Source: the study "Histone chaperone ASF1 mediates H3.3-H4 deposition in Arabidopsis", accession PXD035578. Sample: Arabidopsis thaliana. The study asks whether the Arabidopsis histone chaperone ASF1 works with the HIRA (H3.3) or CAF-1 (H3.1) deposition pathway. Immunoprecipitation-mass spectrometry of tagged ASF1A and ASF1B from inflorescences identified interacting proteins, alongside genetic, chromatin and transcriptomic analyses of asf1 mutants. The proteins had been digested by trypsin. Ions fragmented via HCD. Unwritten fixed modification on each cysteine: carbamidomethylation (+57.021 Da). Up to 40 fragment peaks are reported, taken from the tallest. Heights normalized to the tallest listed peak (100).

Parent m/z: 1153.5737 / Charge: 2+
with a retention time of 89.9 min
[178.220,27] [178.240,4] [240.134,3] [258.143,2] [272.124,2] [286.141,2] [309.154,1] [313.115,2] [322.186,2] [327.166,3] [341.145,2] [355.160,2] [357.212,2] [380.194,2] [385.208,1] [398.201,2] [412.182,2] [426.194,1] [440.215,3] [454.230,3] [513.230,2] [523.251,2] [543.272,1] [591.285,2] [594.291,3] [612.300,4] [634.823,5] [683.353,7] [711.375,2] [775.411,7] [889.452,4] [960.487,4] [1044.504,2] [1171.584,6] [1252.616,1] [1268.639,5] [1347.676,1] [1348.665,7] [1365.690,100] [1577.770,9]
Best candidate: VN[Deamidated]GLSASVPDPPPNANPNLEFR
Certainty: 0.95
Mods: deamidation on N2
Chemical formula: C101H156N28O34
Calculated monoisotopic mass: 2305.1339 Da
Bonds covered: 11 of 21
Precursor neutral mass: 2305.133 Da
Order taken from the database: V1-G3, S5-A6, S7-V8, P9-D10, P13-N14, P17-E20, F21-R22
Assigned peaks: 1365.69 (y12), 1577.77 (y14), 683.35 (y12++), 775.41 (y6), 1348.67 (y12-NH3), 1171.58 (y10), 634.82 (y11++), 1268.64 (y11), 612.30 (b7-H2O), 960.49 (y8), 889.45 (y7), 454.23 (b5-H2O), 240.13 (internal-GLS-H2O), 322.19 (y2), 357.21 (a4), 272.12 (b3), 286.14 (internal-N[Deamidated]GL), 591.29 (internal-PPPNAN), 258.14 (internal-GLS), 380.19 (internal-PPNA), 309.15 (internal-PPN), 543.27 (b6), 385.21 (b4), 1347.68 (y12-H2O)